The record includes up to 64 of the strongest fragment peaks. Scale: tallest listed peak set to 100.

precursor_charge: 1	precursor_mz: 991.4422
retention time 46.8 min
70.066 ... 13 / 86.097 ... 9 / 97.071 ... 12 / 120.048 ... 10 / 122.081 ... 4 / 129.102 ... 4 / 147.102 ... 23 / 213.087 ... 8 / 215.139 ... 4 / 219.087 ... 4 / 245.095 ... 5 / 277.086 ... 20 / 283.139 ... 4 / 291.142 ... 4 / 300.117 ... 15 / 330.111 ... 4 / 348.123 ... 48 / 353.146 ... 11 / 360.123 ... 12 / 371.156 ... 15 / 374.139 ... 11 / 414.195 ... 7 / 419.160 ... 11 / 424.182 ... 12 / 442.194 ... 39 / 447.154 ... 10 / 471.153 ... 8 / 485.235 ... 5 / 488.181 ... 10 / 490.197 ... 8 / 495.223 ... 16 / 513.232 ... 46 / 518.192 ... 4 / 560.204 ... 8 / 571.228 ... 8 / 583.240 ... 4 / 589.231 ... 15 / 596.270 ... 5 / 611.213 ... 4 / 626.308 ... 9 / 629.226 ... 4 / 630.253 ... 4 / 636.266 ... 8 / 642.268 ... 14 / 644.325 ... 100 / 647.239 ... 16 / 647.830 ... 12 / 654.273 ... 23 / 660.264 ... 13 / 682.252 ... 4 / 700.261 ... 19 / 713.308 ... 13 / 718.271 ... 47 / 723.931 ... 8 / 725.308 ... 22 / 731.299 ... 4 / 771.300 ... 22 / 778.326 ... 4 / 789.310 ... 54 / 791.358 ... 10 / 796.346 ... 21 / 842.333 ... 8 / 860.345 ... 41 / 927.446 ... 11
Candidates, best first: {"AEM(+15.99)PDSAAAL": "99%"}
Mods: oxidation on M3
Elemental formula: C40H66N10O17S
Theoretical neutral mass: 990.4328 Da
Precursor error: +2.1 ppm
Share of listed intensity explained: 70%
Bond coverage: 7 of 9
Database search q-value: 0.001
Source protein: Gasdermin-E (GSDME, O60443)
Residues: 394-403
Organism: Homo sapiens
Order taken from the database: A1-E2, P4-D5
Fragment ions:
m/z 644.33: y7
m/z 791.36: y8
m/z 348.12: b3
m/z 560.20: b5
m/z 647.24: b6
m/z 718.27: b7
m/z 789.31: b8
m/z 860.35: b9
m/z 626.31: y7-H2O
m/z 629.23: b6-H2O
m/z 654.27: b7-CH4SO
m/z 700.26: b7-H2O
m/z 725.31: b8-CH4SO
m/z 771.30: b8-H2O
m/z 796.35: b9-CH4SO
m/z 842.33: b9-H2O
m/z 927.45: p-CH4SO
m/z 213.09: PD internal
m/z 245.10: M(+15.99)P internal
m/z 277.09: EM(+15.99) internal
m/z 300.12: PDS internal
m/z 360.12: M(+15.99)PD internal
m/z 371.16: PDSA internal
m/z 374.14: EM(+15.99)P internal
m/z 442.19: PDSAA internal
m/z 447.15: M(+15.99)PDS internal
m/z 513.23: PDSAAA internal
m/z 70.07: immonium P
m/z 86.10: immonium L/I

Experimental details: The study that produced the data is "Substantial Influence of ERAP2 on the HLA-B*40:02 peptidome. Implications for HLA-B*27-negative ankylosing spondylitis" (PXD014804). The sample comes from Homo sapiens. Sample details: strain: HMy2.C1R transfected with HLA-B*40:02; material: B lymphoblastoid cells; extract: HLA class I-bound peptides (W6/32 immunoaffinity, acid elution). Digestion protocol: none (no protease). The peptide ions were fragmented by HCD; the mass spectrometer was Q Exactive.